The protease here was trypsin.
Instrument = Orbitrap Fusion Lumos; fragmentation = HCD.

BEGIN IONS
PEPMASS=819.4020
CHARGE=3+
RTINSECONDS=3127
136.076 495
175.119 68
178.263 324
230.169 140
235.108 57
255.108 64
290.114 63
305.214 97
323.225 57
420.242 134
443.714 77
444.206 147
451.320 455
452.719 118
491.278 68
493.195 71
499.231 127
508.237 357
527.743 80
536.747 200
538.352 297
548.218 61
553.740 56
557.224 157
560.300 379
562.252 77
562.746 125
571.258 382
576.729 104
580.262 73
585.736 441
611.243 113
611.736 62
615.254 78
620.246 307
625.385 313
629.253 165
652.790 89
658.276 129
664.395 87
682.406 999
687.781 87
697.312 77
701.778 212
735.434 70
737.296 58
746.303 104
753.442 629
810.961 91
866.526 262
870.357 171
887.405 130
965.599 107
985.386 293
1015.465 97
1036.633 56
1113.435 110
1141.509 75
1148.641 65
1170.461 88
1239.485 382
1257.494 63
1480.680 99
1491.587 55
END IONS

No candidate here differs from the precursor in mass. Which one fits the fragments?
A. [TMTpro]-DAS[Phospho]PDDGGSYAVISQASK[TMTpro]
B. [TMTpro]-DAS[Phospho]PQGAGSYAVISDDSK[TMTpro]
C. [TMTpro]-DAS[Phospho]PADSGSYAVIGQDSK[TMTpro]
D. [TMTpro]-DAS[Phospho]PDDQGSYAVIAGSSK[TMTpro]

(D)

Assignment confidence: near certain
Fragment assignments:
  136.076 immonium Y
  235.108 int(YA)
  305.214 whole tag
  420.242 b1
  451.320 y1
  491.278 b2
  538.352 y2
  560.300 b3-H3PO4
  625.385 y3
  658.276 b3
  664.395 y4-H2O
  682.406 y4
  735.434 y5-H2O
  753.442 y5
  866.526 y6
  870.357 b5
  887.405 b6-H3PO4
  965.599 y7
  985.386 b6
  1015.465 b7-H3PO4
  1036.633 y8
  1113.435 b7
  1170.461 b8
  1239.485 b9-H2O
  1257.494 b9
  1491.587 b11